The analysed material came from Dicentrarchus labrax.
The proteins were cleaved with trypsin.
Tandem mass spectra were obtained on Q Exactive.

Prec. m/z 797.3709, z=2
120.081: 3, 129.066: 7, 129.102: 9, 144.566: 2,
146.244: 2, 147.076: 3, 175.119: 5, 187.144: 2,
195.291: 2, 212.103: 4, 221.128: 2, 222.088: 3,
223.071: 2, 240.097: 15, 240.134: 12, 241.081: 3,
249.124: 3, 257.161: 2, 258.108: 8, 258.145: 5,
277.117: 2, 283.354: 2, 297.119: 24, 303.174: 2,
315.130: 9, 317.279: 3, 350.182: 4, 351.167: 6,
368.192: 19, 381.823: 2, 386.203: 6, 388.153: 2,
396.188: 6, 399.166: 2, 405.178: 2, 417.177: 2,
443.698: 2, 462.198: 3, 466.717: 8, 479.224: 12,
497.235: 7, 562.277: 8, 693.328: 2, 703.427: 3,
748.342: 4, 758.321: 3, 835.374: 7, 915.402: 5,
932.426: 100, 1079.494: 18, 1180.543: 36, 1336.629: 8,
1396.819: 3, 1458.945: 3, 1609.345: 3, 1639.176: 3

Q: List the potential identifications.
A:
- EQGVTFPSGEMQQR, secure

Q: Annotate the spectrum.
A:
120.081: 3 imm F, 129.066: 7 n/a, 129.102: 9 n/a, 144.566: 2 n/a,
146.244: 2 n/a, 147.076: 3 n/a, 175.119: 5 y_1, 187.144: 2 n/a,
195.291: 2 n/a, 212.103: 4 n/a, 221.128: 2 internal TF-CO, 222.088: 3 n/a,
223.071: 2 n/a, 240.097: 15 b_2-H2O, 240.134: 12 internal GVT-H2O, 241.081: 3 b_2-NH3,
249.124: 3 internal TF, 257.161: 2 n/a, 258.108: 8 b_2, 258.145: 5 internal GVT,
277.117: 2 n/a, 283.354: 2 n/a, 297.119: 24 b_3-H2O, 303.174: 2 n/a,
315.130: 9 b_3, 317.279: 3 n/a, 350.182: 4 n/a, 351.167: 6 n/a,
368.192: 19 n/a, 381.823: 2 n/a, 386.203: 6 internal QGVT, 388.153: 2 n/a,
396.188: 6 b_4-H2O, 399.166: 2 n/a, 405.178: 2 n/a, 417.177: 2 n/a,
443.698: 2 n/a, 462.198: 3 n/a, 466.717: 8 y_8++, 479.224: 12 n/a,
497.235: 7 b_5-H2O, 562.277: 8 y_4, 693.328: 2 n/a, 703.427: 3 n/a,
748.342: 4 y_6, 758.321: 3 n/a, 835.374: 7 y_7, 915.402: 5 y_8-NH3,
932.426: 100 y_8, 1079.494: 18 y_9, 1180.543: 36 y_10, 1336.629: 8 y_12,
1396.819: 3 n/a, 1458.945: 3 n/a, 1609.345: 3 n/a, 1639.176: 3 n/a

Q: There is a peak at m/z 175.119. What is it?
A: The identity of the m/z 175.119 peak is y_1: the last residue (R), charge 1+.